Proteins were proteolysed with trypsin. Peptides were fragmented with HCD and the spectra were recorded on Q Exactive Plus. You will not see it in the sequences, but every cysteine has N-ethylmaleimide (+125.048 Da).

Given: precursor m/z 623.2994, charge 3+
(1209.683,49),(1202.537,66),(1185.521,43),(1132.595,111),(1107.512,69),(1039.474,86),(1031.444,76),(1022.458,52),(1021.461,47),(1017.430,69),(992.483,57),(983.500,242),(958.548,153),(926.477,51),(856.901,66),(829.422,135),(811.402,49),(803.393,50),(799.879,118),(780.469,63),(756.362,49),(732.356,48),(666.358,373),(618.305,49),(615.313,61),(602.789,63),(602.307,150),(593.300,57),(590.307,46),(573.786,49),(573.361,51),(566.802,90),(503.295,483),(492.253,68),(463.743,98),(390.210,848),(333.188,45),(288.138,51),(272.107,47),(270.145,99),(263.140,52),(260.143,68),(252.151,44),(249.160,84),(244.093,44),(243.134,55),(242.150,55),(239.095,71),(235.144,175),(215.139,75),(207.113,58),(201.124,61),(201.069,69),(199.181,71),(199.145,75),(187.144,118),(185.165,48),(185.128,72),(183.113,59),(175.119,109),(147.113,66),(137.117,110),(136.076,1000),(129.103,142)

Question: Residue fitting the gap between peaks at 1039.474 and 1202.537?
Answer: The step is 163.063; tyrosine (Y) has residue mass 163.063 and matches it.

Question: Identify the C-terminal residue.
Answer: Arginine, symbol R.

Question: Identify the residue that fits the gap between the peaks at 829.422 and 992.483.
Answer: Spacing 163.061 -> tyrosine (Y), residue mass 163.063.

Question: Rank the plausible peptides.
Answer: [+42.0106]-LNSFEKDYYYIGASR
Confidence: very likely, 85%
Alternative assignments: none found

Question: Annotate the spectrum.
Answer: 175.119 (y(1)+), 333.188 (y(3)+), 390.210 (y(4)+), 503.295 (y(5)+), 252.151 (y(5)++), 666.358 (y(6)+), 829.422 (y(7)+), 992.483 (y(8)+), 1107.512 (y(9)+), 618.305 (y(10)++), 756.362 (y(12)++), 799.879 (y(13)++), 856.901 (y(14)++), 270.145 (b(2)+), 1039.474 (b(8)+), 1202.537 (b(9)+), 1021.461 (b(8)-H2O+), 1185.521 (b(9)-NH3+), 242.150 (a(2)+), 136.076 (immonium Y), 1022.458 (b(8)-H2O+ M+1)

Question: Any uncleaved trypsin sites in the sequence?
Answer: 1 skipped, after K6.

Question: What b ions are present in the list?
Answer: b2, b8 and b9.

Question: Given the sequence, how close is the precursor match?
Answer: From the calculated m/z, 623.3002, an error of -1.3 ppm follows.